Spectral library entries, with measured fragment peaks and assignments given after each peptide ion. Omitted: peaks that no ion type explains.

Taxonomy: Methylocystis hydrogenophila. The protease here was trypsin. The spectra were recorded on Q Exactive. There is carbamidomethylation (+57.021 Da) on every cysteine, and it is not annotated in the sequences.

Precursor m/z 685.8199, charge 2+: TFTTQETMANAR
101.071 8 Imm-Q
120.081 9 Imm-F
175.121 8 y(1)
185.092 13 int. TT-H2O
203.103 100 int. TT
221.128 99 a(2)
230.113 6 int. TQ
246.156 6 y(2)
249.123 48 b(2)
350.171 10 b(3)
359.157 6 int. TQE
360.198 8 y(3)
431.236 15 y(4)
433.207 7 b(4)-H2O
451.710 9 y(8)-H2O++
562.277 20 y(5)
663.324 39 y(6)
676.814 6 precursor-H2O++
792.366 50 y(7)
903.401 9 y(8)-NH3
920.425 37 y(8)
1021.473 37 y(9)
1105.497 5 y(10)-NH3
1122.520 52 y(10)
Probability: 99%

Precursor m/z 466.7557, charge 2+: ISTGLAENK
74.061 7 Imm-T
84.045 7 Imm-E-H2O
84.081 6 Imm-K-NH3
86.097 100 Imm-L/I
129.102 12 y(1)-H2O
130.086 4 y(1)-NH3
141.066 3 int. TG-H2O
147.113 8 y(1)
159.077 10 int. TG
173.129 18 a(2)
183.113 4 b(2)-H2O
201.087 3 int. AE
201.124 15 b(2)
261.156 11 y(2)
284.161 3 b(3)-H2O
357.693 7 y(7)-H2O++
390.199 4 y(3)
461.235 9 y(4)
574.321 4 y(5)
631.341 15 y(6)
732.389 19 y(7)
819.420 22 y(8)
Probability: 99%